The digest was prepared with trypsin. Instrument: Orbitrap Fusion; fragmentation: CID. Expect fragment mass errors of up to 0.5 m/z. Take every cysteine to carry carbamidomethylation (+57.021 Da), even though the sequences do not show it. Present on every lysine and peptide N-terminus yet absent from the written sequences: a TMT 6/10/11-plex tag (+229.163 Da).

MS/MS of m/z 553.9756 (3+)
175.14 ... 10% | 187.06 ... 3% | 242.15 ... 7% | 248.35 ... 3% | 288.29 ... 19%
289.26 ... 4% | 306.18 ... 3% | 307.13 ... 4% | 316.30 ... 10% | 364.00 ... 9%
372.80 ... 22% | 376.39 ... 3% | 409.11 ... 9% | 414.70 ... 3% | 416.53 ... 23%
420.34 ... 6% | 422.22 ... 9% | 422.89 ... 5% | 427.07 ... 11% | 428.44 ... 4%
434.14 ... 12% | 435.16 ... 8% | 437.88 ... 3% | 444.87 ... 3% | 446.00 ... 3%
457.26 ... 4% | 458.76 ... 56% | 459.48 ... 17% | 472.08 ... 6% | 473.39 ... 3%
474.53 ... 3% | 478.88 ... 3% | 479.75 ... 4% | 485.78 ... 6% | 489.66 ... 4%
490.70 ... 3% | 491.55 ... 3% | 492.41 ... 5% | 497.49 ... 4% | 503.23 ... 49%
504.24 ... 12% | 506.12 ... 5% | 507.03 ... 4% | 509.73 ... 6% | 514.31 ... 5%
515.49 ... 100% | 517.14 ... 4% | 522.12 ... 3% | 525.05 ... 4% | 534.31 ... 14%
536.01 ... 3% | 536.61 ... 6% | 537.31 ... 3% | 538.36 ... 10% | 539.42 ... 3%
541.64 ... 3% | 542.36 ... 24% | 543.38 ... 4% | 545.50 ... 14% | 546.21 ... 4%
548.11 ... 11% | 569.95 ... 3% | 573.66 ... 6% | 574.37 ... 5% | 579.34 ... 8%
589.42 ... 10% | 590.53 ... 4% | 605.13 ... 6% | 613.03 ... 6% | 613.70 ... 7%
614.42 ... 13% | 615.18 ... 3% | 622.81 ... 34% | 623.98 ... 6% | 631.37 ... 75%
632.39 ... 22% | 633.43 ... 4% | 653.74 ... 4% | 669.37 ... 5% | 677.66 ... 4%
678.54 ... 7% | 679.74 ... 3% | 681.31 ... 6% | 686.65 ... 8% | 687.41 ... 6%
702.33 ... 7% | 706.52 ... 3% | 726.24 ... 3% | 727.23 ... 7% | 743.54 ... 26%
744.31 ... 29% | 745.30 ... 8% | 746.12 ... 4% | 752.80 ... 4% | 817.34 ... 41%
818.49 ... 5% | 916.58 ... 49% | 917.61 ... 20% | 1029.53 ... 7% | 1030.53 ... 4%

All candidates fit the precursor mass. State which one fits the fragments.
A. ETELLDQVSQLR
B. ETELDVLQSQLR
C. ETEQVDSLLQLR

Answer: B, ETELDVLQSQLR. Ion types: b and y; matched: 9 for A, 16 for B and 7 for C.

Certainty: confident
Explained peaks:
175.14,y1 +R
288.29,y2 +L
416.53,y3 +Q
503.23,y4 +S
631.37,y5 +Q
316.30,y5++
744.31,y6 +L
372.80,y6++
422.22,y7++ +V
589.42,b3 +ETE
702.33,b4 +L
817.34,b5 +D
916.58,b6 +V
458.76,b6++
1029.53,b7 +L
515.49,b7++
579.34,b8++ +Q
622.81,b9++ +S
743.54,b11++ +QL
364.00,y6-H2O++
548.11,p-H2O+++
504.24,y4 M+1
590.53,b3 M+1
632.39,y5 M+1
745.30,y6 M+1
818.49,b5 M+1
917.61,b6 M+1
1030.53,b7 M+1